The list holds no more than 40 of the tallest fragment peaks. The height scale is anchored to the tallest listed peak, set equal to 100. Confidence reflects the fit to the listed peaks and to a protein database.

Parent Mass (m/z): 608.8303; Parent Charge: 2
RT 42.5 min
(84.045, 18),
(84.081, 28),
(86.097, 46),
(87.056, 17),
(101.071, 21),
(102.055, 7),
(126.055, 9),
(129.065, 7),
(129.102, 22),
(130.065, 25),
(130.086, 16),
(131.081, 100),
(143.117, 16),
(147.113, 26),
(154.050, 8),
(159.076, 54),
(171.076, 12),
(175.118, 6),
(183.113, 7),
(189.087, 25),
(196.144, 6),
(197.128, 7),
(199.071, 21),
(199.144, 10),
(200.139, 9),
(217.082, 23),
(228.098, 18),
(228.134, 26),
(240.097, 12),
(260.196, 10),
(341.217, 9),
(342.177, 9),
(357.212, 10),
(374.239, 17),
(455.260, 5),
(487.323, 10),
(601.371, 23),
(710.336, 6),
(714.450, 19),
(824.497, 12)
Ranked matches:
1. SASEQINLNLK (secure, 99%)
Modifications: none
Formula: C51H89N15O19
Monoisotopic mass: 1215.6459 Da
Precursor error: +0.1 ppm
Share of listed intensity explained: 80%
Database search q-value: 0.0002
Protein: Methyl-accepting chemotaxis (MCP) signaling domain protein (BG04_5905, A0A0B6AYH7)
Residues: 63-73
Protein's organism: Priestia megaterium
Residues the ladder does not order: S1-A2, S3-Q5
Annotated peaks: 147.113 = y1, 260.196 = y2, 374.239 = y3, 487.323 = y4, 601.371 = y5, 714.450 = y6, 159.076 = b2, 129.102 = y1-H2O, 130.086 = y1-NH3, 357.212 = y3-NH3, 228.098 = b3-H2O, 131.081 = a2, 189.087 = internal SE-CO, 199.071 = internal SE-H2O, 200.139 = internal IN-CO, 217.082 = internal SE, 228.134 = internal IN, 341.217 = internal INL, 342.177 = internal NLN, 455.260 = internal INLN, 84.045 = immonium E-H2O, 84.081 = immonium K-NH3, 86.097 = immonium L/I, 87.056 = immonium N, 101.071 = immonium Q, 102.055 = immonium E

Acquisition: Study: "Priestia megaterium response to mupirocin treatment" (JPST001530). The analysed material came from Priestia megaterium NBRC 15308 = ATCC 14581. Recorded for this sample: strain: NBRC 15308 (ATCC 14581). The digestion used trypsin. Measured on Q Exactive.